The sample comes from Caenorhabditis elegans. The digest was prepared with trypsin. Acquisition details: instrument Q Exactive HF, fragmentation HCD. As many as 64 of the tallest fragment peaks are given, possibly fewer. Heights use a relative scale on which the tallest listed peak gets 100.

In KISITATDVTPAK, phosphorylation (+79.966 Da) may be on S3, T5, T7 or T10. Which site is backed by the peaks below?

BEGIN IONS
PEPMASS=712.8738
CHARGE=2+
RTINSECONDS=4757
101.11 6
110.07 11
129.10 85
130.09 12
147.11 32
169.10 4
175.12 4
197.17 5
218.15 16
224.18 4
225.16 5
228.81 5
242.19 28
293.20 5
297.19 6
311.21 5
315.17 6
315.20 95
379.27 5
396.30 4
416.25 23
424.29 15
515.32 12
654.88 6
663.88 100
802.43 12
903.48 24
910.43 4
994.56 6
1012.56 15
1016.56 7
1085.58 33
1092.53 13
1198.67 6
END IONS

The modified site is S3, giving KIS(+79.97)ITATDVTPAK. The ion evidence from y9 at 903.48 and y10 at 1016.56 matches a modified S3 and not a modification on T5. Agreement with y8 at 802.43, y9 at 903.48 and y10 at 1016.56 is found for S3 but not for T7. What is seen for y4 at 416.25, y5 at 515.32 and y9 at 903.48 fits S3 and does not fit T10.

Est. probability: 99%
Fragment annotation:
- 101.11: a1
- 129.10: y1-H2O
- 130.09: y1-NH3
- 147.11: y1
- 169.10: PA internal
- 218.15: y2
- 224.18: b2-H2O
- 225.16: b2-NH3
- 242.19: b2
- 297.19: y3-H2O
- 311.21: b3-H3PO4
- 315.20: y3
- 416.25: y4
- 424.29: b4-H3PO4
- 515.32: y5
- 663.88: precursor-H3PO4++
- 802.43: y8
- 903.48: y9
- 910.43: b8
- 1012.56: b10-H3PO4
- 1016.56: y10
- 1085.58: y11-H3PO4
- 1092.53: b10-H2O
- 1198.67: y12-H3PO4